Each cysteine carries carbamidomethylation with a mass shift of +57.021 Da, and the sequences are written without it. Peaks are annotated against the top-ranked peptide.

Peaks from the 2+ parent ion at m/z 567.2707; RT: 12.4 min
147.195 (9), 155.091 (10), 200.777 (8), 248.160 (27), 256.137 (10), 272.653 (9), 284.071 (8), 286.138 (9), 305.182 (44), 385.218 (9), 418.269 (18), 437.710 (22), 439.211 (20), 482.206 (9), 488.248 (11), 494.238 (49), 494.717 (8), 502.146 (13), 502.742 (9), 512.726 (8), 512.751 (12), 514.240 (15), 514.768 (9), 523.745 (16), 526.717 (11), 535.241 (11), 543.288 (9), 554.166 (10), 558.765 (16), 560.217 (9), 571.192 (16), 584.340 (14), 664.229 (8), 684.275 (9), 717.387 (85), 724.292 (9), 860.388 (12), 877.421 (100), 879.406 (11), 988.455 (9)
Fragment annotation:
248.160 → y2
305.182 → y3
418.269 → y4
717.387 → y7
877.421 → y8
439.211 → y8++
860.388 → y8-NH3
988.455 → y9-NH3
494.238 → y9-H2O++
571.192 → b6-NH3
558.765 → precursor-NH3++
Possible peptides: {"AGQCGNQIGTK": "99%"}
Calculated monoisotopic mass: 1132.5295 Da
Explained intensity: 57%
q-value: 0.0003
Precursor neutral mass: 1132.527 Da
Peptide ends: one end was not made by the enzyme
Residues whose order the peaks leave open: A1-Q3, G5-Q7, T10-K11

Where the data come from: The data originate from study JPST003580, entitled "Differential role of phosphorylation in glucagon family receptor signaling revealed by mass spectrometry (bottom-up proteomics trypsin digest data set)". Sample species: Homo sapiens. Conditions of this sample: strain: FreeStyle 293-F; material: cells; treatment: vehicle (DMSO); time: 10 min. The peptides come from proteins digested with trypsin.